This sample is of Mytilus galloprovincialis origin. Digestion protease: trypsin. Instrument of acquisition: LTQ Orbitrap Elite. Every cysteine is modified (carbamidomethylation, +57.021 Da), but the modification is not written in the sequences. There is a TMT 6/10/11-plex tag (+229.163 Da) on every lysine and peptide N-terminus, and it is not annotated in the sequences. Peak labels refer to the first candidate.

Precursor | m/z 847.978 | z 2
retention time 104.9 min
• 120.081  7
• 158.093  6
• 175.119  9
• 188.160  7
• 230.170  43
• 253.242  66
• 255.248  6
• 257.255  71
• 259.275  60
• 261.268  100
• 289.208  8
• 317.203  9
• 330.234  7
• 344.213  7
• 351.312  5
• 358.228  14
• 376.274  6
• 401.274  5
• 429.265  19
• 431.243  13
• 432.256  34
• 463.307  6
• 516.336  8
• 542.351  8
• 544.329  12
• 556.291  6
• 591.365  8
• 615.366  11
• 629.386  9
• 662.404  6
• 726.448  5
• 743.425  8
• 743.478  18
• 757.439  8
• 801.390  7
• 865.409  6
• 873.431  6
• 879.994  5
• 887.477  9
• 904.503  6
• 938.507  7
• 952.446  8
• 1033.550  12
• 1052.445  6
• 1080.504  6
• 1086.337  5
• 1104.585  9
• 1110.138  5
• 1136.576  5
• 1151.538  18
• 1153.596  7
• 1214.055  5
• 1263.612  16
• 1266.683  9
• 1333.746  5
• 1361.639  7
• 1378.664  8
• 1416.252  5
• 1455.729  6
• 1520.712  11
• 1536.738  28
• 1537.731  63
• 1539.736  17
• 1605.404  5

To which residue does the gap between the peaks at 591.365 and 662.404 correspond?
That is a gap of 71.039, so it matches alanine (A) (residue mass 71.037).

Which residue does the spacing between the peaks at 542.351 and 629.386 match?
The gap amounts to 87.035; the matching residue is serine (S) at residue mass 87.032.

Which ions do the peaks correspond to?
376.274 = y1; 463.307 = y2; 591.365 = y3; 662.404 = y4; 938.507 = y6; 1153.596 = y8; 1266.683 = y9; 358.228 = b1; 429.265 = b2; 542.351 = b3; 629.386 = b4; 757.439 = b5; 904.503 = b6; 1033.550 = b7; 1104.585 = b8; 1136.576 = y8-NH3; 887.477 = b6-NH3; 330.234 = a1; 401.274 = a2; 120.081 = imm. F; 230.170 = intact tag

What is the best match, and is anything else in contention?
QALSQFEAQSK [confident, 99%]
Likely co-fragmented peptide: SNLAQSGFNDLGSR, 2+, precursor 847.94. Ions: 175.119 = y1; 431.243 = b2; 432.256 = y4; 544.329 = b3; 615.366 = b4; 743.425 = b5; 865.409 = y8; 952.446 = y9; 1080.504 = y10; 1151.538 = y11; 1263.612 = b10; 1378.664 = y13